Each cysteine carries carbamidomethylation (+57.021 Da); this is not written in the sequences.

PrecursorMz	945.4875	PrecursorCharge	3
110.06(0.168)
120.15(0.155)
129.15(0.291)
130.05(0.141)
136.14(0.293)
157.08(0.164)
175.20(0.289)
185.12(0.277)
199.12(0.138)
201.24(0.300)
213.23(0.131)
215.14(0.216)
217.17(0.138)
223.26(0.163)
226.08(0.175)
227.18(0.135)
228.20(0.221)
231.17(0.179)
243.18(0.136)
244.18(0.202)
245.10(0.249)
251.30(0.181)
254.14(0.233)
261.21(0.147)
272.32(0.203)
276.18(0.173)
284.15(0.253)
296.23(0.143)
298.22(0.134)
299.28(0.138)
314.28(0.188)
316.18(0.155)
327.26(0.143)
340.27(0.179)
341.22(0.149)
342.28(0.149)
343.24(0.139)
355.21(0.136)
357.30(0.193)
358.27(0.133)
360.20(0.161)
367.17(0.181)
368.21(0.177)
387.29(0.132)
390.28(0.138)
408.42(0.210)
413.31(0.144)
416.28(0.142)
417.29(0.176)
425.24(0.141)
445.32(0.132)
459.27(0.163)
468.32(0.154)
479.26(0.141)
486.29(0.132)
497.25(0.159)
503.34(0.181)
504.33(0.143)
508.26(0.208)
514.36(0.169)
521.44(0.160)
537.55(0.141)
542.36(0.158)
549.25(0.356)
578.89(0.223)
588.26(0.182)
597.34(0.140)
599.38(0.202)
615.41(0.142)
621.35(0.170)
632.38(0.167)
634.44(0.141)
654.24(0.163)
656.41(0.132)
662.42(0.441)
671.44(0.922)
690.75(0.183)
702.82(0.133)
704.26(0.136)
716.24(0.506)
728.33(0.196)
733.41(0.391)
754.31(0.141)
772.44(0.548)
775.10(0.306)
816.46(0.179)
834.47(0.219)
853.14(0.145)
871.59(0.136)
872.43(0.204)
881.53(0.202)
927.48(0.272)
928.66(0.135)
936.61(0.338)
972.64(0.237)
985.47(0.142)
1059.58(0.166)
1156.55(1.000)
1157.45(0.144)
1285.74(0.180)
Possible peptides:
  HINALLATEETENIEPSSITPGTGALR (almost certain, 99%)
Mods: none
Elemental formula: C121H200N34O44
Mass error: -1.8 ppm
Matched intensity: 32%
Bonds covered: 15 of 26
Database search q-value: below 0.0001
Observed mass: 2833.441 Da
Marked peaks:
1156.55,y12
671.44,y7
772.44,y8
662.42,b6
733.41,b7
549.25,b5
936.61,y18++
775.10,b14++
175.20,y1
972.64,y10
834.47,b8
872.43,y17++
1285.74,y13
816.46,b8-H2O
110.06,immonium H
1059.58,y11
157.08,y1-H2O
1157.45,y12 iso1
416.28,y4
634.44,a6 or y13-H2O++
597.34,b11++

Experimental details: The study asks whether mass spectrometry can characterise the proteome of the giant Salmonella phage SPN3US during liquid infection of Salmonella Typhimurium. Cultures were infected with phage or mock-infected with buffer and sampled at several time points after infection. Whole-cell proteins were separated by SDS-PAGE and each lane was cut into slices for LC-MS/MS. The sample: organism: Salmonella enterica serovar Typhimurium; material: cells; medium: M9CA medium with glucose. The enzyme used for digestion was trypsin. The instrument was Orbitrap Fusion Lumos. Fragment masses are of low resolution, good to about 0.5 m/z.